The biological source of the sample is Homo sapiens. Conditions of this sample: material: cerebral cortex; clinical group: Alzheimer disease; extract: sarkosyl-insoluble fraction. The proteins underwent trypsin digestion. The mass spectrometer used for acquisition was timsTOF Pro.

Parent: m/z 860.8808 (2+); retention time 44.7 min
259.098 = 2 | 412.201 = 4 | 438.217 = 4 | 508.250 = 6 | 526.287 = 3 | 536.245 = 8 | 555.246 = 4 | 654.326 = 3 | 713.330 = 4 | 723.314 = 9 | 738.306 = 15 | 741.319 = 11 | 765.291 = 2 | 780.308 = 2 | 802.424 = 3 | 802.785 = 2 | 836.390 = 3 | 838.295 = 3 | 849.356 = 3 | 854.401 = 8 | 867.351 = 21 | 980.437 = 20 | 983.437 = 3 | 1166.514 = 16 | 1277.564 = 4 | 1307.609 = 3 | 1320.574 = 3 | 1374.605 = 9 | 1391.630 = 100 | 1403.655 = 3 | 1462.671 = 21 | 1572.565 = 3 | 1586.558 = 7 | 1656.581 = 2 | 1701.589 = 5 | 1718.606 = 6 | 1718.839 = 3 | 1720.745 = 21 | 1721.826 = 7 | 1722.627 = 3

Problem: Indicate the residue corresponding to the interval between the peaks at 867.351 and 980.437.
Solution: The residue mass of leucine or isoleucine (L/I) is 113.084, which matches the gap of 113.086.

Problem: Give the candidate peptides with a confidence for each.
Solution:
  EEAPQWLESDSC(+71.04)QK 99%

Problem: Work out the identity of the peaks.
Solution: y4 (536.245); y6 (738.306); y7 (867.351); y8 (980.437); y9 (1166.514); y11 (1391.630); y12 (1462.671); b5 (555.246); b6 (741.319); b7 (854.401); b8 (983.437); y7-H2O (849.356); y10-NH3 (1277.564); y11-NH3 (1374.605); b6-H2O (723.314); b7-H2O (836.390); prec (1720.745); int. PQW (412.201); int. PQWLE (654.326)